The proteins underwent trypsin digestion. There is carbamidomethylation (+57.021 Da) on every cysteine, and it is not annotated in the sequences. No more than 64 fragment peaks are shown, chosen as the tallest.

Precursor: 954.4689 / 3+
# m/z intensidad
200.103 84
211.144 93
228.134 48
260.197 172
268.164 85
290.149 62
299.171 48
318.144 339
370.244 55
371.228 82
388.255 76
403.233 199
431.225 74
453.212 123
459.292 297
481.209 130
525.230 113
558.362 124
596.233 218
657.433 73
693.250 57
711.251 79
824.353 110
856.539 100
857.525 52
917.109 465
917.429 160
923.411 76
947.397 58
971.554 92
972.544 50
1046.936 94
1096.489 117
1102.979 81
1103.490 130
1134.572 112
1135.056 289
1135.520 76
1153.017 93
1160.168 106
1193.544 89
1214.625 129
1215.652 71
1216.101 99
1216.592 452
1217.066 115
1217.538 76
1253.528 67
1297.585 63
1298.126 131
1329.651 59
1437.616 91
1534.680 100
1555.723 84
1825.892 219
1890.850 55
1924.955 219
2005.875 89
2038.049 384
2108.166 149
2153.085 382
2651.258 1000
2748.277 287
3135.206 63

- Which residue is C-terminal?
  Lysine [K].

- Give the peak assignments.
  {"200.103": "int. AQ", "211.144": "b2", "228.134": "int. QV", "260.197": "y2", "268.164": "b3", "299.171": "int. AQV", "318.144": "int. PGY", "370.244": "y3-18", "371.228": "y3-17", "388.255": "y3", "403.233": "a4", "431.225": "b4", "459.292": "y4", "481.209": "int. PGYY", "558.362": "y5", "596.233": "int. PGYYD", "657.433": "y6", "824.353": "b7", "856.539": "y8", "971.554": "y9", "1102.979": "b19^2", "1134.572": "y20^2", "1193.544": "b21-17^2", "1214.625": "y11", "1216.101": "y21^2", "1329.651": "y12", "1825.892": "y16", "1890.850": "b16", "1924.955": "y17", "2005.875": "b17", "2038.049": "y18", "2153.085": "y19", "2651.258": "y23", "2748.277": "y24"}

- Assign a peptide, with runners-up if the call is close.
  IPGYYDDLVNRPEDQDDAQVVAQIK
Conf.: almost certain, 99%
Lower-ranked matches: none